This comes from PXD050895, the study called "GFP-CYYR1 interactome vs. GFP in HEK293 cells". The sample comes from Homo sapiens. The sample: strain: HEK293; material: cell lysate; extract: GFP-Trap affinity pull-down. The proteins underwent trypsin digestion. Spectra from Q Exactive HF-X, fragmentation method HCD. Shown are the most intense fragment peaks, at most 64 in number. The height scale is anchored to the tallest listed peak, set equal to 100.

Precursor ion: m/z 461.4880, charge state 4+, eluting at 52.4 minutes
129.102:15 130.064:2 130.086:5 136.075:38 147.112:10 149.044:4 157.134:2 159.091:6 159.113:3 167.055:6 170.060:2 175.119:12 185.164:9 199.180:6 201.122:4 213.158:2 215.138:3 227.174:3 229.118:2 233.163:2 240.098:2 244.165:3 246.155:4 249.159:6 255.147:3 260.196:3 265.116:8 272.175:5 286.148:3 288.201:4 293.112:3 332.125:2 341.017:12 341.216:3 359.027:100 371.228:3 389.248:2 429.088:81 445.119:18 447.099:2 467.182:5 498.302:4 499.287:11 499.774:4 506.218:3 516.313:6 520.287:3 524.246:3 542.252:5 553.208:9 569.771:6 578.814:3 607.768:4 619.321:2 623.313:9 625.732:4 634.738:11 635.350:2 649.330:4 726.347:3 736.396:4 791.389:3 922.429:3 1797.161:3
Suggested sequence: YEKEKFEEMIQQIK (prob. 90%)
Mods: none
Calculated mass: 1841.9233 Da
Precursor error: -0.2 ppm
Bonds covered: 6 of 13
Precursor neutral mass: 1841.923 Da
Order taken from the database: Y1-E2, K3-E8
Marked peaks:
129.102: y1-H2O
130.086: y1-NH3
136.075: imm(Y)
147.112: y1
260.196: y2
265.116: a2
293.112: b2
371.228: y3-NH3
498.302: y4-H2O
499.287: y4-NH3
516.313: y4
542.252: b8²⁺
607.768: b9²⁺